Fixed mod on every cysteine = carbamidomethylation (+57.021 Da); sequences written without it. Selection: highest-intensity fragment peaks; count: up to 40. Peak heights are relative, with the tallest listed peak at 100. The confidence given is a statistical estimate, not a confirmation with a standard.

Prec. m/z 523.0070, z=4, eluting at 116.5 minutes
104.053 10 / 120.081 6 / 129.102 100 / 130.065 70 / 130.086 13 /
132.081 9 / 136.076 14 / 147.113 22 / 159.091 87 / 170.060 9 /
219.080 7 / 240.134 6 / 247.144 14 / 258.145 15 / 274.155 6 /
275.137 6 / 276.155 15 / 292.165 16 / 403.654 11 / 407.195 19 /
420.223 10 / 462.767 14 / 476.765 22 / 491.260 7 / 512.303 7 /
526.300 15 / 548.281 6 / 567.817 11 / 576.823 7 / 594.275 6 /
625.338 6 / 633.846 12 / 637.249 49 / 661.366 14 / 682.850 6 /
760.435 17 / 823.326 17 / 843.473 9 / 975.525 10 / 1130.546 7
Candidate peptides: {"KYPIEHGIITNWDDMEK": "99%"}
Modified residues: none | Elemental formula: C94H141N23O29S | Calculated mass: 2087.9986 Da | Error: +0.1 ppm | Explained intensity: 63% | Bond coverage: 8 of 16 | Observed mass: 2087.999 Da
Annotated peaks: 147.11 y1, 276.16 y2, 407.20 y3, 637.25 y5, 823.33 y6, 292.17 b2, 526.30 b9++, 576.82 b10++, 633.85 b11++, 129.10 y1-H2O, 130.09 y1-NH3, 258.15 y2-H2O, 403.65 y6-NH3++, 274.16 b2-H2O, 275.14 b2-NH3, 567.82 b10-H2O++, 104.05 Imm-M, 136.08 Imm-Y, 159.09 Imm-W

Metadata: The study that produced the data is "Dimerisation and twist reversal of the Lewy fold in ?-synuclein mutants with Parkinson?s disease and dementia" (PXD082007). This one is from Homo sapiens. Experimental condition: material: brain; extract: sarkosyl-insoluble fraction; clinical group: Parkinson's disease; method: label-free LC-MS/MS, Q Exactive Plus. Digestion protease: trypsin. The experiment used HCD for fragmentation.